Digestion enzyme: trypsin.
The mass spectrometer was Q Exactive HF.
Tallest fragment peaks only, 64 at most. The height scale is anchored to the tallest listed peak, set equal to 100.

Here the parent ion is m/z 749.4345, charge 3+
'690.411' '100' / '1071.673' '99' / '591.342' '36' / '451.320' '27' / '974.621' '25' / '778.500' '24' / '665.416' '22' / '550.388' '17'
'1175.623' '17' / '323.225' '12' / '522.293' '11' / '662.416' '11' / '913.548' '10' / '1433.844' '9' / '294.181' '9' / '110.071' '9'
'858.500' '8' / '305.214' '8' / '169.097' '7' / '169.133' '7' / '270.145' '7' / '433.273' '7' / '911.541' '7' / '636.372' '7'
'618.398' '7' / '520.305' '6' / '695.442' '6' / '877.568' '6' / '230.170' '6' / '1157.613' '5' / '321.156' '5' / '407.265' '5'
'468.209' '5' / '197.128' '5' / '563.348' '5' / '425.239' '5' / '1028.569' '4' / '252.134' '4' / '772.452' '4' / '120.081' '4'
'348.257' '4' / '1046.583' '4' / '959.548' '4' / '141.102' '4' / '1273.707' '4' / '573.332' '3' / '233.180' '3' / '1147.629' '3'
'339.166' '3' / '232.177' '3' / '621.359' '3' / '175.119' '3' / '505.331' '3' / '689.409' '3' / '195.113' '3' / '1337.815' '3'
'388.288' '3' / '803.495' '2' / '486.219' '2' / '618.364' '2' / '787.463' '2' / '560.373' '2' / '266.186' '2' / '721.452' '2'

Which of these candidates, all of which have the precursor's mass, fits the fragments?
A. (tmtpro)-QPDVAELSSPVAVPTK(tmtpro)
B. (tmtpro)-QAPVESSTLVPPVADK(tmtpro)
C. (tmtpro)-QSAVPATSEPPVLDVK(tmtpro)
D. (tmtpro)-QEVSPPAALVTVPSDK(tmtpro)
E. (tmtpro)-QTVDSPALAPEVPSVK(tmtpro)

C fits best.

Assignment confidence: 99%
Fragment matches:
451.320 y(1)
550.388 y(2)
665.416 y(3)
778.500 y(4)
877.568 y(5)
974.621 y(6)
1071.673 y(7)
433.273 b(1)
520.305 b(2)
591.342 b(3)
690.411 b(4)
787.463 b(5)
858.500 b(6)
959.548 b(7)
1046.583 b(8)
1175.623 b(9)
573.332 b(3)-18
1028.569 b(8)-18
1157.613 b(9)-18
563.348 a(3)
662.416 a(4)
1147.629 a(9)
141.102 internal PA-28
169.097 internal PA
169.133 internal VP-28
195.113 internal PP
197.128 internal VP
252.134 internal PAT-18
270.145 internal PAT
294.181 internal PPV
407.265 internal PPVL
425.239 internal PVLD
486.219 internal PATSE
522.293 internal PPVLD
621.359 internal PPVLDV
305.214 intact tag